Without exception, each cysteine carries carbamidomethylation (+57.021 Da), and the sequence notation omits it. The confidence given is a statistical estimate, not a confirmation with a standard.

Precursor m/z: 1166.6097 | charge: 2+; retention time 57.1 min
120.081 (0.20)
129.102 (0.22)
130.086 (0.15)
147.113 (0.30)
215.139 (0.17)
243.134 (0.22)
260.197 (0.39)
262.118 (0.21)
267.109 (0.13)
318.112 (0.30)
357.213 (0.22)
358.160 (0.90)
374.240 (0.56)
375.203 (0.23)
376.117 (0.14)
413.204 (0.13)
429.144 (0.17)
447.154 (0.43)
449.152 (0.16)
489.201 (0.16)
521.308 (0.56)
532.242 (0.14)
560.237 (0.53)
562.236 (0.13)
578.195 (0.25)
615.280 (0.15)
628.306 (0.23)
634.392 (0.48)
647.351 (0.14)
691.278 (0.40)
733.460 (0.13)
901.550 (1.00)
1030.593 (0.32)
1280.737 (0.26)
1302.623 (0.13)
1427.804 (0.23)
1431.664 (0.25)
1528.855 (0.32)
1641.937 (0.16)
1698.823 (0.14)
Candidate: IEDMAMLTFLHEPAVLFNLK 99%
Mods: none
Elemental formula: C108H170N24O29S2
Calculated mass: 2331.2007 Da
Mass error: +1.8 ppm
Bonds covered: 16 of 19
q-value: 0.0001
Species: Homo sapiens
Precursor neutral mass: 2331.205 Da
Explained peaks:
120.081 (0.20) imm. F
129.102 (0.22) y(1)-H2O
130.086 (0.15) y(1)-NH3
147.113 (0.30) y(1)
215.139 (0.17) a(2)
243.134 (0.22) b(2)
260.197 (0.39) y(2)
262.118 (0.21) internal-FN
267.109 (0.13) internal-HE
318.112 (0.30) internal-DMA
357.213 (0.22) y(3)-NH3
358.160 (0.90) b(3)
374.240 (0.56) y(3)
375.203 (0.23) internal-LFN
376.117 (0.14) internal-EDM
413.204 (0.13) n/a
429.144 (0.17) n/a
447.154 (0.43) internal-EDMA
449.152 (0.16) internal-DMAM
489.201 (0.16) b(4)
521.308 (0.56) y(4)
532.242 (0.14) a(5)
560.237 (0.53) b(5)
562.236 (0.13) n/a
578.195 (0.25) n/a
615.280 (0.15) n/a
628.306 (0.23) n/a
634.392 (0.48) y(5)
647.351 (0.14) n/a
691.278 (0.40) b(6)
733.460 (0.13) y(6)
901.550 (1.00) y(8)
1030.593 (0.32) y(9)
1280.737 (0.26) y(11)
1302.623 (0.13) b(11)
1427.804 (0.23) y(12)
1431.664 (0.25) b(12)
1528.855 (0.32) y(13)
1641.937 (0.16) y(14)
1698.823 (0.14) b(15)

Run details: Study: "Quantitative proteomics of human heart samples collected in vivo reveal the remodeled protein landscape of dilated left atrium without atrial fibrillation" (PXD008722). Taxonomy: Homo sapiens. Protein cleavage by trypsin. Instrument: Q Exactive (fragmentation by HCD).